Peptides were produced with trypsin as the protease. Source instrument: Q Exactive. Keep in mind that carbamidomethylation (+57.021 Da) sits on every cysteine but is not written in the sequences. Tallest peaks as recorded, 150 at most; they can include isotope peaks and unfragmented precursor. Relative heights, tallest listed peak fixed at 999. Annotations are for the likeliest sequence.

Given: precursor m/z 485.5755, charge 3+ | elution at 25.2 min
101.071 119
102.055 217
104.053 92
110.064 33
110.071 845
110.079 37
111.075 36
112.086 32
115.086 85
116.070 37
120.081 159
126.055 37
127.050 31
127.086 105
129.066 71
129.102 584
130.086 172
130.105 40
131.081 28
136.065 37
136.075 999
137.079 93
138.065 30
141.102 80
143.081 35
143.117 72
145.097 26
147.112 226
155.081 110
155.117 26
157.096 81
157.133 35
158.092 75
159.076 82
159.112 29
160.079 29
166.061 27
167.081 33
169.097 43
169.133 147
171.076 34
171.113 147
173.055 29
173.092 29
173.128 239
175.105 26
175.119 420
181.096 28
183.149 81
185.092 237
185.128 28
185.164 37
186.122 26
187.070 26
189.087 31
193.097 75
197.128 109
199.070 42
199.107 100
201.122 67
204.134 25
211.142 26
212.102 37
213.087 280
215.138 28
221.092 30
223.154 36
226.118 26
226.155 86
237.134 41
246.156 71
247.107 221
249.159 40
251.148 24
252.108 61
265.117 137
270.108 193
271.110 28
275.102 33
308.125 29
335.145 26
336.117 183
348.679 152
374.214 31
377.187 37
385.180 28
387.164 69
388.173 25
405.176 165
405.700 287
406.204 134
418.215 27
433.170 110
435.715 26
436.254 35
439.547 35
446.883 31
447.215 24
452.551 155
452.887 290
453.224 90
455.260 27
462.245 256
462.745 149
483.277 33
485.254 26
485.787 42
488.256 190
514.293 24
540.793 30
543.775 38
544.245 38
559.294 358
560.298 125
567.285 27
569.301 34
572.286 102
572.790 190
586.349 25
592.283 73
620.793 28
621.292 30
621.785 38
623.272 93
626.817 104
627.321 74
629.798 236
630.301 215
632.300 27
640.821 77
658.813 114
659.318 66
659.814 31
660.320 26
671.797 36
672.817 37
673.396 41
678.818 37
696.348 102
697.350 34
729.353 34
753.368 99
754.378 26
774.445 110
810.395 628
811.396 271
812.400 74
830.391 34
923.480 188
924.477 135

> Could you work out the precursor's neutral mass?
In daltons, 1453.705, from (m/z − 1.00728) × 3.

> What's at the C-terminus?
Arginine, written R.

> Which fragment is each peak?
immonium Q = 101.071; immonium H = 110.071; immonium H iso1 = 111.075; immonium R-NH3 = 112.086; immonium Y = 136.075; immonium Y iso1 = 137.079; internal-IG-CO = 143.117; y1-NH3 = 158.092; a2 = 169.133; internal-IG = 171.113; internal-DG = 173.055; y1 = 175.119; internal-PD-CO = 185.092; internal-GY-CO = 193.097; b2 = 197.128; internal-PD = 213.087; internal-GY = 221.092; y2 = 246.156; internal-GGH = 252.108; internal-PDG = 270.108; internal-PDG iso1 = 271.110; internal-DGY = 336.117; y6++ = 348.679; y3 = 374.214; y7++ = 377.187; internal-ANQA = 385.180; y8++ = 405.700; y8++ iso1 = 406.204; internal-PDGY = 433.170; y13+++ = 452.551; y9++ = 462.245; y9++ iso1 = 462.745; y4 = 488.256; y10++ = 543.775; y5 = 559.294; y5 iso1 = 560.298; y11++ = 572.286; y12-H2O++ = 620.793; y12-H2O++ iso1 = 621.292; y12++ = 629.798; y12++ iso1 = 630.301; y6 = 696.348; y6 iso1 = 697.350; y7 = 753.368; y7 iso1 = 754.378; y8 = 810.395; y8 iso1 = 811.396; y8 iso2 = 812.400; y9 = 923.480; y9 iso1 = 924.477

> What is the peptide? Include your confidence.
VPDGYIGGHANQAR (99%)